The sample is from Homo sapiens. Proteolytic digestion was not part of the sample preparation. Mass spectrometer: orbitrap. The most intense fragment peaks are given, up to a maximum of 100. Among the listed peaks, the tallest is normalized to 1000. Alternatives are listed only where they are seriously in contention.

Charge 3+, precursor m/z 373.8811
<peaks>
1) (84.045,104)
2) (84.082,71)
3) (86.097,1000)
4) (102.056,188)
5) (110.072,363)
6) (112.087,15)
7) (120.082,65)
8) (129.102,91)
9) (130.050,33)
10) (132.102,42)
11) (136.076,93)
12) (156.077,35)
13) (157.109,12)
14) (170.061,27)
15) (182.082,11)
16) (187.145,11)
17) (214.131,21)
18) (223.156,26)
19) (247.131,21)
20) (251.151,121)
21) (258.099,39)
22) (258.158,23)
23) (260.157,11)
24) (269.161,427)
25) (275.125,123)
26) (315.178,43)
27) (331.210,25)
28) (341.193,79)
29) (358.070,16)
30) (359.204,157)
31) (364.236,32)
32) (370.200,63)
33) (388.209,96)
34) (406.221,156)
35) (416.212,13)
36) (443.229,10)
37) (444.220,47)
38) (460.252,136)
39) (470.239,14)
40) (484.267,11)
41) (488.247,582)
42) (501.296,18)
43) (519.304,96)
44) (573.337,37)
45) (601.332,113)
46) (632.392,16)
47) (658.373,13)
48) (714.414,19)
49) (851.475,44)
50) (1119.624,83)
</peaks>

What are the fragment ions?
imm. L/I at 86.097, b4 at 488.247, y2 at 269.161, imm. H at 110.072, imm. E at 102.056, b3 at 359.204, y3 at 406.221, a4 at 460.252, internal HH at 275.125, y2-H2O at 251.151, b5 at 601.332, imm. E-H2O at 84.045, y3-H2O at 388.209, y4 at 519.304, precursor at 1119.624, b3-H2O at 341.193, b7 at 851.475, y1 at 132.102, a5 at 573.337, internal ILH at 364.236, a3 at 331.210, b2 at 258.158, internal HH-CO at 247.131, b6 at 714.414, y4-H2O at 501.296, y5 at 632.392, imm. R-NH3 at 112.087, b4-H2O at 470.239, y4²⁺ at 260.157

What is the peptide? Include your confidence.
RTTEILHHL - very strong

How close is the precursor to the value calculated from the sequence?
The m/z should be 373.8805 in theory, so the error is +1.6 ppm.

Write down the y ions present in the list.
y1, y2, y3, y4 and y5.